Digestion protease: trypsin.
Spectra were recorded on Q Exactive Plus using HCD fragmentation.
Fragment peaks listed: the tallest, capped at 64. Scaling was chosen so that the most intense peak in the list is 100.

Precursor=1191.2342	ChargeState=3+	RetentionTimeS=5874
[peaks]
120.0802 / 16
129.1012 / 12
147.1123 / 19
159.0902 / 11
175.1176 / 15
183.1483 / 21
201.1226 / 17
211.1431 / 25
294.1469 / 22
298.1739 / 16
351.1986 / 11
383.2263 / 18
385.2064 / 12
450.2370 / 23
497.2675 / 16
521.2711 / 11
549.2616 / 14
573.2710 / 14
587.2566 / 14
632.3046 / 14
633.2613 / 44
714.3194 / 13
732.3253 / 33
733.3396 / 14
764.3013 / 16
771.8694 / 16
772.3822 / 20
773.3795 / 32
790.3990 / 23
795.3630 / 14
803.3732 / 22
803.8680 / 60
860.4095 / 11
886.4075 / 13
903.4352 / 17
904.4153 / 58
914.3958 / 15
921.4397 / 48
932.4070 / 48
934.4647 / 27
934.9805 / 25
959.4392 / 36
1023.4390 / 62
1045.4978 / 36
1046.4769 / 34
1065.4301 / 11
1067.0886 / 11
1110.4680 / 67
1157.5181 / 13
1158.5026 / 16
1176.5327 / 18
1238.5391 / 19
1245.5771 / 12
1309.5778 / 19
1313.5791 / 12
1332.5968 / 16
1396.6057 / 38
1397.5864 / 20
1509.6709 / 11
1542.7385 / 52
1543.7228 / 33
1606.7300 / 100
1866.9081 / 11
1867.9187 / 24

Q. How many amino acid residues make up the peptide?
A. 33 residues in total.

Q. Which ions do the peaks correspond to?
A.
  147.1123 y1 +K
  294.1469 y2 +M[Oxidation]
  450.2370 y4 +GV
  521.2711 y5 +A
  1023.4390 y9
  1110.4680 y10 +S
  1238.5391 y11 +Q
  1309.5778 y12 +A
  1396.6057 y13 +S
  1509.6709 y14 +I
  1606.7300 y15 +P
  803.8680 y15 2+
  860.4095 y16 2+ +L
  201.1226 b2 +VT
  549.2616 b5 +ANY
  790.3990 b8 +GAL
  921.4397 b9 +M
  129.1012 y1-H2O
  632.3046 y6-H2O
  959.4392 y9-CH4SO
  1046.4769 y10-CH4SO
  1332.5968 y13-CH4SO
  1542.7385 y15-CH4SO
  771.8694 y15-CH4SO 2+
  795.3630 y15-NH3 2+
  772.3822 b8-H2O
  773.3795 b8-NH3
  903.4352 b9-H2O
  904.4153 b9-NH3
  183.1483 internal-LP-CO
  211.1431 internal-LP
  298.1739 internal-PIS
  497.2675 internal-PISAQ
  633.2613 internal-PSWFD
  732.3253 internal-PSWFDV
  120.0802 imm. F
  159.0902 imm. W

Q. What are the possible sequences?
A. VTANYGALMPSWFDVAELPISAQSPEM[Oxidation]EAGVM[Oxidation]K - 99%

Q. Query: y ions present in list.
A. y1, y2, y4, y5, y9, y10, y11, y12, y13, y14, y15 and y16.

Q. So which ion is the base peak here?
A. m/z 1606.7300 = y15; the last 15 residues (PISAQSPEMEAGVMK), charge 1+.

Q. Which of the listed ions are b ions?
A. b2, b5, b8 and b9.

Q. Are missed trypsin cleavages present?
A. None present.